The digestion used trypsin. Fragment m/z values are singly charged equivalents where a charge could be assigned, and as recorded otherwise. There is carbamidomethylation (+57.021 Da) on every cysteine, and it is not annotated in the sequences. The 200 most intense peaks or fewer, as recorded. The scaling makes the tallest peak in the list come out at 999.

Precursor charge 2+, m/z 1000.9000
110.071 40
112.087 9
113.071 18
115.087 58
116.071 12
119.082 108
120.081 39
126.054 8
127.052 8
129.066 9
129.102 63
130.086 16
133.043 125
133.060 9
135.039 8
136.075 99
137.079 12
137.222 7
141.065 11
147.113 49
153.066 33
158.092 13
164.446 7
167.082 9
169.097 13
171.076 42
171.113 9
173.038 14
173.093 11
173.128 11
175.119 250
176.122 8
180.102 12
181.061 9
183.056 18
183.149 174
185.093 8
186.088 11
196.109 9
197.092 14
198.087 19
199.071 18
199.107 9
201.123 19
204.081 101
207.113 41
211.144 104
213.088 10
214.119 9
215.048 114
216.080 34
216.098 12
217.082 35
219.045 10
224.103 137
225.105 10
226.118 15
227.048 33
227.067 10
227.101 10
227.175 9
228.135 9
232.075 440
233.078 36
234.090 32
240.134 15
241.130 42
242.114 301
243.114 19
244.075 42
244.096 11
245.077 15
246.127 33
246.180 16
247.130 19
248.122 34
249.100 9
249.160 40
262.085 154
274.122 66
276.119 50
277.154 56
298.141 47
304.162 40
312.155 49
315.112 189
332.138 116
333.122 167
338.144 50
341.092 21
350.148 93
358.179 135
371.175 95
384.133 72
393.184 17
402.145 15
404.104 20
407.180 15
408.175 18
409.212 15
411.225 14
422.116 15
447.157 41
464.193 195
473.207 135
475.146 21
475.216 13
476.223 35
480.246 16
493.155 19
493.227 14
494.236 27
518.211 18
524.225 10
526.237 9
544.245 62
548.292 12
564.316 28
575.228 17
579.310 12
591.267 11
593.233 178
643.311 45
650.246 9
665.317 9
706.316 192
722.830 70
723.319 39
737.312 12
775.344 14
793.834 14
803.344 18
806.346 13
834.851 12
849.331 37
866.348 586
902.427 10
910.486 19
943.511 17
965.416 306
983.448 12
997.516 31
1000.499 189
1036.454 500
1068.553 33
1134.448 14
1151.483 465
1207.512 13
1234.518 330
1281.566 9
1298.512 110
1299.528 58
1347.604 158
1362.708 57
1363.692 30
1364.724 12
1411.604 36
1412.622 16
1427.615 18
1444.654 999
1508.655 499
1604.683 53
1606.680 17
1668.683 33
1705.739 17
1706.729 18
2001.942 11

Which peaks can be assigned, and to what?
* 175.119 = y1
* 304.162 = y2
* 464.193 = y3
* 593.233 = y4
* 706.316 = y5
* 866.348 = y6
* 965.416 = y7
* 1036.454 = y8
* 1151.483 = y9
* 1298.512 = y10
* 1411.604 = y11
* 1508.655 = y12
* 1668.683 = y13
* 834.851 = y13²⁺
* 232.075 = b2
* 333.122 = b3
* 493.155 = b4
* 158.092 = y1-NH3
* 575.228 = y4-H2O
* 849.331 = y6-NH3
* 1134.448 = y9-NH3
* 1234.518 = y10-CH4SO
* 1347.604 = y11-CH4SO
* 1444.654 = y12-CH4SO
* 1604.683 = y13-CH4SO
* 1705.739 = y14-CH4SO
* 315.112 = b3-H2O
* 475.146 = b4-H2O
* 204.081 = a2
* 171.113 = internal-AV
* 183.149 = internal-PL-CO
* 211.144 = internal-PL
* 234.090 = internal-CT-CO
* 244.075 = internal-CT-H2O
* 246.127 = internal-CL-CO
* 262.085 = internal-CT
* 274.122 = internal-CL
* 358.179 = internal-PLM(ox)
* 371.175 = internal-CPL
* 404.104 = internal-CTC-H2O
* 422.116 = internal-CTC
* 473.207 = internal-PLM(ox)D
* 518.211 = internal-CPLM(ox)
* 544.245 = internal-PLM(ox)DA
* 643.311 = internal-PLM(ox)DAV
* 112.087 = immonium R-NH3
* 133.043 = immonium C(cam)
* 176.122 = y1+i
* 233.078 = b2+i
* 245.077 = internal-CT-H2O+i
* 1706.729 = y14-CH4SO+i

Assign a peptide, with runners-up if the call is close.
ACTCPLM(ox)DAVCLECER
Match confidence: 99%

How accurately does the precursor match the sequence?
The expected m/z is 1000.9038, making the error -3.8 ppm.